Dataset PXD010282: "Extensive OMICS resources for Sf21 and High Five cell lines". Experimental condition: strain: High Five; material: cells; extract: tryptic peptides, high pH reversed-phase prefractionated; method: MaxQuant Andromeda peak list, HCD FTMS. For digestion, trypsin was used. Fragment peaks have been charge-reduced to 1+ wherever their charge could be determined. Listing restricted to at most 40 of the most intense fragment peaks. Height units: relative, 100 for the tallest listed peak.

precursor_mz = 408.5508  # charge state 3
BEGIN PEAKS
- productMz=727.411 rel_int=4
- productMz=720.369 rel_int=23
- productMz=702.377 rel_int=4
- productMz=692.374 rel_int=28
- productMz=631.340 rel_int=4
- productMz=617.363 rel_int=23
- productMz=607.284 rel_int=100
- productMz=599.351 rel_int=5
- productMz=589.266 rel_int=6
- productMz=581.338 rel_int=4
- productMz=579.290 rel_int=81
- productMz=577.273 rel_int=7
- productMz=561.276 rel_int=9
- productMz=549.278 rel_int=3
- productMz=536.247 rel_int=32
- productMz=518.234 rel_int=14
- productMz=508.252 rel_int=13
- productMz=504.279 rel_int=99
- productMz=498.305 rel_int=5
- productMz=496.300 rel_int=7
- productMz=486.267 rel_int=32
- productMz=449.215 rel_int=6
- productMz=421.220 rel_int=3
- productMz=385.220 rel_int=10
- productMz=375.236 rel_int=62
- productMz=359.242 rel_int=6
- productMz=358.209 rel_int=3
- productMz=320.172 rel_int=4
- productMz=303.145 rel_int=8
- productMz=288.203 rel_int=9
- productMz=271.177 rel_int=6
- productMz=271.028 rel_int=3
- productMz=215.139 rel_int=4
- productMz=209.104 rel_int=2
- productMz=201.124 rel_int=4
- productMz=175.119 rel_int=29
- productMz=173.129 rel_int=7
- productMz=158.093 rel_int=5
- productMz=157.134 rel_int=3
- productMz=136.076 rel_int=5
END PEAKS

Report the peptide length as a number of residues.
Its length is 10 residues.

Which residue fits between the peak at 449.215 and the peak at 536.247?
Measured gap 87.032 versus residue mass 87.032: a match to serine (S).

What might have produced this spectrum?
1. YRESALESIR - firm, 99%

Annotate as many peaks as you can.
- 136.076: immonium Y
- 158.093: y1-NH3
- 173.129: int(SI-CO)
- 175.119: y1
- 201.124: int(SI)
- 271.177: y2-NH3
- 288.203: y2
- 303.145: b2-NH3
- 320.172: b2
- 358.209: y3-NH3
- 375.236: y3
- 421.220: a3
- 449.215: b3
- 486.267: y4-H2O
- 504.279: y4
- 508.252: a4
- 518.234: b4-H2O
- 536.247: b4
- 579.290: a5
- 599.351: y5-H2O
- 607.284: b5
- 617.363: y5
- 692.374: a6
- 720.369: b6